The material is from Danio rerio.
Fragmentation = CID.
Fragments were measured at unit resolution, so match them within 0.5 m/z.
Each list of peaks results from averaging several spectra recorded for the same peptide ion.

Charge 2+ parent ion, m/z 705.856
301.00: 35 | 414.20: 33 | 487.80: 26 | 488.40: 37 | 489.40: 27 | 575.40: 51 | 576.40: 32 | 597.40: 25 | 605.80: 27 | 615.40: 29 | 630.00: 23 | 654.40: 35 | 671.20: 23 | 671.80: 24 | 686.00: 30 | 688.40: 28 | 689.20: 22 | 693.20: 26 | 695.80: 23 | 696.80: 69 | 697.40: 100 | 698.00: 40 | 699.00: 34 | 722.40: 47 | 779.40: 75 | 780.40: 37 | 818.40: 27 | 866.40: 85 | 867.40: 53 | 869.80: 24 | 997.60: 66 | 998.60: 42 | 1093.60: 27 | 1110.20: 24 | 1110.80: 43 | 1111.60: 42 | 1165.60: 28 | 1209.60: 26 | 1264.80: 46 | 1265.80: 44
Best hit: NSVLMSGFSNQVK (very strong)
PTMs: none
Formula: C60H99N17O20S
Theoretical neutral mass: 1409.6973 Da
Explained intensity: 62%
Order not fixed by the main ion series: N1-S2, N10-Q11
Assigned peaks:
488.40  y4+
575.40  y5+
722.40  y6+
779.40  y7+
866.40  y8+
997.60  y9+
1110.80  y10+
1209.60  y11+
605.80  y11++
301.00  b3+
414.20  b4+
1165.60  b11+
1264.80  b12+
1093.60  y10-NH3+
615.40  b6-NH3+
671.20  b7-H2O+
818.40  b8-H2O+
696.80  parent-H2O++
780.40  y7+ 13C
867.40  y8+ 13C
998.60  y9+ 13C
1265.80  b12+ 13C